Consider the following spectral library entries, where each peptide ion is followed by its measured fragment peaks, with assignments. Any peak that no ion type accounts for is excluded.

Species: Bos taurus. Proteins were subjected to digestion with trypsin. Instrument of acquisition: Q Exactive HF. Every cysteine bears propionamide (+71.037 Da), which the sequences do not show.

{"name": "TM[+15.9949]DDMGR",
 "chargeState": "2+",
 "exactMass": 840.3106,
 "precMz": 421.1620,
 "m_z": [74.060, 88.040, 104.053, 112.087, 158.092, 175.119, 185.092, 215.113, 231.080, 232.140, 249.090, 338.639, 361.633, 363.180, 370.640, 389.162, 415.145, 478.207, 576.212, 593.233, 676.271, 740.263],
 "I": [61, 3, 5, 6, 4, 14, 26, 4, 7, 19, 18, 23, 3, 60, 11, 41, 4, 31, 3, 100, 11, 11],
 "assignment": ["a1", "D immonium", "M immonium", "R-NH3 immonium", "y1-NH3", "y1", "b2-CH4SO", "y2-NH3", "b2-H2O", "y2", "b2", "y6-CH4SO^2", "y6-H2O^2", "y3", "y6^2", "p-CH4SO^2", "b4-CH4SO", "y4", "y5-NH3", "y5", "y6-CH4SO", "y6"]}
Match probability: 99%

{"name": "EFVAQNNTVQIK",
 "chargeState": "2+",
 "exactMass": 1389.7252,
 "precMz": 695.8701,
 "m_z": [101.071, 102.055, 120.081, 129.102, 130.086, 147.113, 171.113, 200.102, 201.123, 249.124, 259.107, 260.196, 277.118, 358.176, 371.229, 376.185, 388.257, 487.323, 588.371, 702.420, 816.457, 927.485, 944.511, 1015.553, 1114.632],
 "I": [14, 15, 19, 21, 25, 43, 11, 10, 12, 79, 31, 22, 100, 43, 25, 31, 22, 22, 10, 16, 58, 23, 29, 77, 13],
 "assignment": ["Q immonium", "a1", "F immonium", "y1-H2O", "y1-NH3", "y1", "int VA", "int AQ", "int TV", "a2", "b2-H2O", "y2", "b2", "b3-H2O", "y3-NH3", "b3", "y3", "y4", "y5", "y6", "y7", "y8-NH3", "y8", "y9", "y10"]}
Match probability: 99%

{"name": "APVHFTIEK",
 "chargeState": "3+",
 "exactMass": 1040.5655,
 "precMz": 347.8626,
 "m_z": [74.060, 84.045, 84.081, 86.097, 102.055, 110.072, 120.081, 129.102, 130.086, 141.102, 147.113, 169.098, 169.133, 197.129, 215.140, 237.134, 258.145, 276.156, 285.134, 324.184, 334.186, 387.711, 389.238, 437.244, 485.772, 490.287, 637.355, 774.408],
 "I": [3, 7, 23, 51, 7, 23, 100, 30, 16, 7, 34, 4, 22, 13, 3, 5, 8, 7, 4, 17, 10, 19, 9, 6, 6, 10, 13, 12],
 "assignment": ["y1^2", "E-H2O immonium", "K-NH3 immonium", "L/I immonium", "E immonium", "H immonium", "F immonium", "y1-H2O", "y1-NH3", "a2", "y1", "b2", "int PV-CO", "int PV", "int TI", "y4-NH3^2", "y2-H2O", "y2", "int HF", "y8^3", "int PVH", "y6^2", "y3", "y7^2", "y8^2", "y4", "y5", "y6"]}
Match probability: 99%

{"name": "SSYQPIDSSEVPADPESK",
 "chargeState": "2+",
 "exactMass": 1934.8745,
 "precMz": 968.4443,
 "m_z": [136.076, 234.145, 292.129, 320.125, 338.137, 460.241, 466.191, 629.275, 743.354, 842.429, 971.467, 1145.527, 1260.551, 1452.686, 1470.697],
 "I": [49, 10, 54, 20, 11, 70, 13, 12, 100, 16, 10, 14, 24, 9, 60],
 "assignment": ["Y immonium", "y2", "int YQ", "b3-H2O", "b3", "y4", "b4", "y6-NH3", "y7", "y8", "y9", "y11", "y12", "y14-H2O", "y14"]}
Match probability: 99%

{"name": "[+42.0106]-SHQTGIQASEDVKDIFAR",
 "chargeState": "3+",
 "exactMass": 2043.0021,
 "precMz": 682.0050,
 "m_z": [171.112, 175.118, 249.097, 266.125, 267.107, 332.109, 375.217, 395.166, 424.752, 506.305, 553.232, 590.298, 621.335, 625.823, 638.994, 666.315, 749.426, 774.899, 775.404, 794.379, 825.422, 848.497, 880.945, 935.438, 963.518, 1179.578, 1250.633],
 "I": [24, 50, 49, 20, 47, 21, 26, 62, 33, 60, 31, 39, 100, 19, 49, 46, 53, 24, 29, 40, 61, 26, 35, 39, 42, 61, 34],
 "assignment": ["int GI", "y1", "b2-H2O", "int HQ", "b2", "int SED", "y6^2", "b3", "y7^2", "y4", "b5", "y10^2", "y5", "y11^2", "y17^3", "b6", "y6", "y14^2", "y14^2 isotope", "b7", "y15^2", "y7", "y16-NH3^2", "b17^2", "y8", "y10", "y11"]}
Match probability: 99%